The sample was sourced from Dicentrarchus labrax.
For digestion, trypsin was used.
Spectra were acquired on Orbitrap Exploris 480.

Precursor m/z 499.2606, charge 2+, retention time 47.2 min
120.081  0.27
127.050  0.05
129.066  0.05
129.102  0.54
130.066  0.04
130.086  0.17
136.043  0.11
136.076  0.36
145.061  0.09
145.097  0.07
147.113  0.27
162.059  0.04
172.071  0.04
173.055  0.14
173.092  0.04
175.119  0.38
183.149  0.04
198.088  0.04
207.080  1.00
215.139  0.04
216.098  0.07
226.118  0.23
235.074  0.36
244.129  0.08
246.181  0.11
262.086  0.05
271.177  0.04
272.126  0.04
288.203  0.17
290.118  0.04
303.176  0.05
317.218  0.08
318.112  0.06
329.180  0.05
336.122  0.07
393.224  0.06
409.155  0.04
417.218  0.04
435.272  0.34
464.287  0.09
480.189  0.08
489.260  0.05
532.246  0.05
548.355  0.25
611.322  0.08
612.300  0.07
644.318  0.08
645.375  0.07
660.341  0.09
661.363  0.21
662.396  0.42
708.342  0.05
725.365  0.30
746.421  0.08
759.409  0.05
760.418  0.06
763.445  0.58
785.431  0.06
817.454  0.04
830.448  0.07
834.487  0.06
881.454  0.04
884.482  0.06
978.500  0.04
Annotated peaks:
- 175.119: y1 +R
- 288.203: y2 +I
- 435.272: y3 +F
- 548.355: y4 +L
- 662.396: y5 +N
- 763.445: y6 +T
- 834.487: y7 +A
- 235.074: b2 +M[Dioxidation]A
- 336.122: b3 +T
- 271.177: y2-NH3
- 645.375: y5-NH3
- 746.421: y6-NH3
- 817.454: y7-NH3
- 318.112: b3-H2O
- 136.043: a1
- 207.080: a2
- 145.097: AT-CO internal
- 173.092: AT internal
- 198.088: TN-H2O internal
- 216.098: TN internal
- 329.180: TNL internal
- 120.081: immonium F
Candidates, best first:
1. M[Dioxidation]ATNLFIR 90%
Chemical formula: C43H72N12O13S
Calculated monoisotopic mass: 996.5063 Da
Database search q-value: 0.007
Measured neutral mass: 996.507 Da